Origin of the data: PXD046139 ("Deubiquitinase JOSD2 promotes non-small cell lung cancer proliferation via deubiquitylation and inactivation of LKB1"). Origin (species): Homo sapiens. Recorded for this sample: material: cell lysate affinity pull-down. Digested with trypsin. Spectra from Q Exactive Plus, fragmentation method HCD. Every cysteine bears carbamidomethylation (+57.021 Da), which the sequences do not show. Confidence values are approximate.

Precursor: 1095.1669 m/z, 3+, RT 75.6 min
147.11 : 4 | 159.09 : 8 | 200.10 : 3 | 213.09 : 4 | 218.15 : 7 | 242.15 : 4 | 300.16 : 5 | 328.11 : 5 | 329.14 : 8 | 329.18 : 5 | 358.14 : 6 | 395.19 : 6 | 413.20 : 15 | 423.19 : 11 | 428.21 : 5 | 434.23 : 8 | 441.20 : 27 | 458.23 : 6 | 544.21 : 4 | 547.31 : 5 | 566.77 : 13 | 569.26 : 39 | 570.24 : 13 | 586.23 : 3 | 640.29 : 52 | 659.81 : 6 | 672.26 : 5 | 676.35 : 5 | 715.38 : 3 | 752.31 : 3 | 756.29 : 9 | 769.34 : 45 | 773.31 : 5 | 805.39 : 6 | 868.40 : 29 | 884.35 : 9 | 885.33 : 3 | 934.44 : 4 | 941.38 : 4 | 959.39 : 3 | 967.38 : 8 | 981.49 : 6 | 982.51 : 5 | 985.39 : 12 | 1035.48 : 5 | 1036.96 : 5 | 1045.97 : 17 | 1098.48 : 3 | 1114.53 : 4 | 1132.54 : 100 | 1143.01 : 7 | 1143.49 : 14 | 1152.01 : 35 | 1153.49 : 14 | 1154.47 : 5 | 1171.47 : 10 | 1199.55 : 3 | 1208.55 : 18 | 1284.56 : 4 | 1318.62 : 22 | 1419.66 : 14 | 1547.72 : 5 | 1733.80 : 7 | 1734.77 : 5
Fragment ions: 147.11 (y1); 218.15 (y2); 434.23 (y4); 547.31 (y5); 676.35 (y6); 805.39 (y7); 934.44 (y8); 1035.48 (y9); 1132.54 (y10); 566.77 (y10²⁺); 1318.62 (y11); 659.81 (y11²⁺); 1419.66 (y12); 1547.72 (y13); 1733.80 (y15); 1045.97 (y18²⁺); 1152.01 (y20²⁺); 1208.55 (y21²⁺); 328.11 (b3); 441.20 (b4); 569.26 (b5); 640.29 (b6); 769.34 (b7); 868.40 (b8); 981.49 (b9); 329.18 (y3-H2O); 1114.53 (y10-H2O); 1036.96 (y18-H2O²⁺); 1143.01 (y20-H2O²⁺); 1143.49 (y20-NH3²⁺); 1199.55 (y21-H2O²⁺); 423.19 (b4-H2O); 752.31 (b7-NH3); 213.09 (a2); 413.20 (a4); 200.10 (internal-QA); 242.15 (internal-LQ); 300.16 (internal-AEV); 329.14 (internal-QAE); 358.14 (internal-PME); 428.21 (internal-QAEV); 458.23 (internal-ESLQ); 544.21 (internal-PMEGE); 586.23 (internal-PTEEE); 672.26 (internal-PMEGEQ); 159.09 (W immonium)
Best candidate: (-17.03)-QESLQAEVIPDPMEGEQTWPTEEELSEAK, confident
Formula: C141H215N33O55S | Explained intensity: 83% | Bond coverage: 21 of 28 | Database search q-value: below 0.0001 | From protein: Pre-rRNA-processing protein TSR1 homolog (TSR1, Q2NL82) | Taxon: Homo sapiens | Order not shown by the fragments: Q1-S3, P10-D11, P12-E14, G15-E16, S26-E27